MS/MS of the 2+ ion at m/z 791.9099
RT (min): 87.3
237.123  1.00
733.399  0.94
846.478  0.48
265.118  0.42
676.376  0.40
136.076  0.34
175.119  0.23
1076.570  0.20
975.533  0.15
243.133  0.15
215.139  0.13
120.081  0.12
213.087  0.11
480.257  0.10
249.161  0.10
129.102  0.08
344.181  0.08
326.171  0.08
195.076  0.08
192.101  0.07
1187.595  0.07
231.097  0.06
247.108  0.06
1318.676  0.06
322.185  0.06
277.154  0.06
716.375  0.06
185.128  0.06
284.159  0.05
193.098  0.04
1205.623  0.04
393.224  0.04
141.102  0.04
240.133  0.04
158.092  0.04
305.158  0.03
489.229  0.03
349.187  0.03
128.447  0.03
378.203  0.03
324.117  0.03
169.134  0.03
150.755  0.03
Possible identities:
1) TYLETELGPVSAFR | very high, 99%
Mods: none; Elemental formula: C72H111N17O23; Cleavages seen: 11 of 13; Source protein: DUF86 domain-containing protein (BG04_1970, A0A0B6ALF1); Position in protein: 131-144; Order not shown by the fragments: T1-Y2, P9-V10
Ion assignments: 237.12 = a2, 733.40 = y7, 846.48 = y8, 265.12 = b2, 676.38 = y6, 136.08 = imm(Y), 175.12 = y1, 1076.57 = y10, 975.53 = y9, 243.13 = int. LE, 215.14 = int. LE-CO, 120.08 = imm(F), 213.09 = int. ET-H2O, 480.26 = y4, 249.16 = int. YL-CO, 344.18 = int. LET, 326.17 = int. LET-H2O, 1187.60 = y11-H2O, 231.10 = int. ET, 247.11 = b2-H2O, 322.19 = y2, 277.15 = int. YL, 716.38 = y7-NH3, 284.16 = int. PVS, 1205.62 = y11, 393.22 = y3, 158.09 = y1-NH3, 305.16 = y2-NH3, 489.23 = b4-H2O, 378.20 = b3

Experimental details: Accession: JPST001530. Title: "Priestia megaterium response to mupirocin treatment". Organism: Priestia megaterium NBRC 15308 = ATCC 14581. Experimental condition: strain: NBRC 15308 (ATCC 14581). Enzyme: trypsin. MS/MS acquired on Q Exactive.